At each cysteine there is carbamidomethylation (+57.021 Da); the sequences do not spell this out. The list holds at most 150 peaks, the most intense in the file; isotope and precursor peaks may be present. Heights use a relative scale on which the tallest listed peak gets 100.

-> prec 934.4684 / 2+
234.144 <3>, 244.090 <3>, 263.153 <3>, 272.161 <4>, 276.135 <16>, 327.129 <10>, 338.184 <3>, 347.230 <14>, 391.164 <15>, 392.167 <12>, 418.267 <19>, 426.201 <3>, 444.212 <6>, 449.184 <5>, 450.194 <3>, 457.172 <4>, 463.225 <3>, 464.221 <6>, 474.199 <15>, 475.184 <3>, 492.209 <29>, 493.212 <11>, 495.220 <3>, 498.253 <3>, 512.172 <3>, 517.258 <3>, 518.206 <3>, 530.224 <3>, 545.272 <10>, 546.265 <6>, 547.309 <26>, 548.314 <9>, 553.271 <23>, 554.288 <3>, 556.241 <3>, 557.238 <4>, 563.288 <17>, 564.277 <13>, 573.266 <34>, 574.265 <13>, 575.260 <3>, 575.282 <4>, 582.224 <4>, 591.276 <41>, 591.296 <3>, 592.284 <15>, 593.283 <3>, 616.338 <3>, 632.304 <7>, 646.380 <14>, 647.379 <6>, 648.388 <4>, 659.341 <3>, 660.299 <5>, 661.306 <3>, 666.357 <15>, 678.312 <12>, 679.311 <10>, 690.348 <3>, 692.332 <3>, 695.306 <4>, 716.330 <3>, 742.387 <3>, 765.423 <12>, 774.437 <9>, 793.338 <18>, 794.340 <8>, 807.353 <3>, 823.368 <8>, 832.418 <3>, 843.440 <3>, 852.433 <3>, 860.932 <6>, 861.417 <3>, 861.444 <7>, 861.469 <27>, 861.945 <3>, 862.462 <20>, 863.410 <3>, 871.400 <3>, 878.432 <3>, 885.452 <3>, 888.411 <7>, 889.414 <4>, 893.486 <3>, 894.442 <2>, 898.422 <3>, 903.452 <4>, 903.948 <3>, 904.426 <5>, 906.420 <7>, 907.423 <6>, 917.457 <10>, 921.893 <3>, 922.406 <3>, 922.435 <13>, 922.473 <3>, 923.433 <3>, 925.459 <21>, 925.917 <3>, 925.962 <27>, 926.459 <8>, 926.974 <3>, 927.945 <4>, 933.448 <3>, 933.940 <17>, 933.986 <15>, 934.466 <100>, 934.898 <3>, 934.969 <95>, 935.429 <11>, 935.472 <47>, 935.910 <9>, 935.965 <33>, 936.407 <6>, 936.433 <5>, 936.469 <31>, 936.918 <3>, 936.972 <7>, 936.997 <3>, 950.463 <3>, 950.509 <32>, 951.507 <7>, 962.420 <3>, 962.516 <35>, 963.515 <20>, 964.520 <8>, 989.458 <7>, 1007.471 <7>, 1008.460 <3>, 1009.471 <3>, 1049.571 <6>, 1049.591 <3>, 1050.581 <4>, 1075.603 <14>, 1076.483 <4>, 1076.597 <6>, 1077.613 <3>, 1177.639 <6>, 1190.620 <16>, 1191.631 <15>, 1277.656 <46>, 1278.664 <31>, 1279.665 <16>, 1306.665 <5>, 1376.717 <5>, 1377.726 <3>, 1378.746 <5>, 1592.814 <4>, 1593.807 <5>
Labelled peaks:
| m/z | ion |
|---|---|
| 234.144 | y(2) |
| 347.230 | y(3) |
| 418.267 | y(4) |
| 547.309 | y(5) |
| 646.380 | y(6) |
| 774.437 | y(7) |
| 861.469 | y(8) |
| 962.516 | y(9) |
| 1075.603 | y(10) |
| 1190.620 | y(11) |
| 1277.656 | y(12) |
| 1376.717 | y(13) |
| 1592.814 | y(15) |
| 860.932 | y(16)^2 |
| 276.135 | b(2) |
| 391.164 | b(3) |
| 492.209 | b(4) |
| 591.276 | b(5) |
| 678.312 | b(6) |
| 793.338 | b(7) |
| 906.420 | b(8) |
| 1007.471 | b(9) |
| 852.433 | y(16)-17^2 |
| 474.199 | b(4)-18 |
| 475.184 | b(4)-17 |
| 573.266 | b(5)-18 |
| 660.299 | b(6)-18 |
| 888.411 | b(8)-18 |
| 989.458 | b(9)-18 |
| 1076.483 | b(10)-18 |
| 563.288 | a(5) |
| 878.432 | a(8) |
| 925.459 | prec-18^2 |
| 925.962 | prec-17^2 |
| 934.466 | prec^2 |
| 272.161 | internal-ALS |
| 444.212 | internal-QDTV |
| 493.212 | b(4) 13C |
| 548.314 | y(5) 13C |
| 574.265 | b(5)-18 13C |
| 592.284 | b(5) 13C |
| 593.283 | b(5) 13C2 |
| 647.379 | y(6) 13C |
| 648.388 | y(6) 13C2 |
| 661.306 | b(6)-18 13C |
| 679.311 | b(6) 13C |
| 794.340 | b(7) 13C |
| 889.414 | b(8)-18 13C |
| 907.423 | b(8) 13C |
| 926.459 | prec-17^2 13C |
| 934.969 | prec^2 13C |
| 935.472 | prec^2 13C2 |
| 963.515 | y(9) 13C |
| 964.520 | y(9) 13C2 |
| 1076.597 | y(10) 13C |
| 1191.631 | y(11) 13C |
| 1278.664 | y(12) 13C |
| 1279.665 | y(12) 13C2 |
| 1377.726 | y(13) 13C |
| 1593.807 | y(15) 13C |
Top candidate: FQDTVSDLTSQVEALSK
Conf.: 99%
Modified residues: none; Molecular formula: C80H130N20O31; Calculated monoisotopic mass: 1866.9211 Da; Error: +0.6 ppm; Explained intensity: 64%; Cleavages seen: 15 of 16; Order not shown by the fragments: S16-K17

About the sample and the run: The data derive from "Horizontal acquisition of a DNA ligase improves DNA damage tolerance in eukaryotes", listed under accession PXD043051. Organism: Adineta vaga. Sample details: material: whole animal soluble protein extract. Cleaved with trypsin. Instrument: timsTOF Pro.